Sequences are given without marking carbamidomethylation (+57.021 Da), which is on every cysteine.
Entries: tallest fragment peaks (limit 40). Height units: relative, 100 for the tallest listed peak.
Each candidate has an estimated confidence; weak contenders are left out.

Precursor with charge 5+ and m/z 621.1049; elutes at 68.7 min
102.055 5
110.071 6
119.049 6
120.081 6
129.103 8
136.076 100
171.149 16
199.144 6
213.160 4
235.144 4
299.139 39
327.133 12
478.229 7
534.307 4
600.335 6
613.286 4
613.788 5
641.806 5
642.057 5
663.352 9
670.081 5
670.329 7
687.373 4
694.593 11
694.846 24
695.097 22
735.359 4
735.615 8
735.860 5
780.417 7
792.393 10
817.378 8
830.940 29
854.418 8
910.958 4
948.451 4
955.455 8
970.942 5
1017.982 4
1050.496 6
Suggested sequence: YYVLLHDVSAGDEQRAESIYEEMKQK (probable, 90%)
PTMs: none | Formula: C136H209N35O46S | Calculated mass: 3100.4812 Da | Precursor error: +2.2 ppm | Intensity explained: 51% | Source protein: Trafficking protein particle complex subunit 8 (TRAPPC8, Q9Y2L5) | Location: 192-217 | Taxon: Homo sapiens | Order not fixed by the main ion series: V3-L5, H6-A10, G11-I19, M23-K26
Fragment assignments:
m/z 102.055: immonium E
m/z 110.071: immonium H
m/z 129.103: y1-H2O
m/z 136.076: immonium Y
m/z 213.160: internal VL
m/z 299.139: a2
m/z 327.133: b2
m/z 478.229: y7++
m/z 534.307: y4
m/z 663.352: y5
m/z 792.393: y6
m/z 817.378: y21+++
m/z 955.455: y7
m/z 970.942: y16++

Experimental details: Sample source (organism): Homo sapiens. Experimental condition: extract: whole proteome; method: triplex SILAC (light/medium/heavy), basic reversed-phase fractionation, Q Exactive; silac mix: light DMSO, medium lenalidomide 1 uM, heavy lenalidomide 10 uM; fraction: 07. The proteins underwent trypsin digestion. Fragmentation was done with HCD.